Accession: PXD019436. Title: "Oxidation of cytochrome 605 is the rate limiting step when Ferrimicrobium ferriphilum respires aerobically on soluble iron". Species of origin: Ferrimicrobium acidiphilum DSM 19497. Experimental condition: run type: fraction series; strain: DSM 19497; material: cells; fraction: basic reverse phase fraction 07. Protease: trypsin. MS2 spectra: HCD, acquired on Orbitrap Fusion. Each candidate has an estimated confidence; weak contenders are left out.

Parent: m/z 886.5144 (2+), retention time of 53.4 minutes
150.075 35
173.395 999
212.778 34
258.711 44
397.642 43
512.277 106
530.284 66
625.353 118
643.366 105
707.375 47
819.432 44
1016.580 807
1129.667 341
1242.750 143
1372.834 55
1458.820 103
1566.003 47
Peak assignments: 1016.58 y9+, 1129.67 y10+, 1242.75 y11+, 625.35 b6-H2O+, 512.28 b5-H2O+, 643.37 b6+, 1458.82 y13+, 530.28 b5+, 707.38 y6+
ID: LSLSQ[+0.9840]ILPVIENFGLK (confidence 85%)
Mods: deamidation on Q5; Elemental formula: C83H138N18O24; Monoisotopic mass: 1771.0131 Da; Species: Ferrimicrobium acidiphilum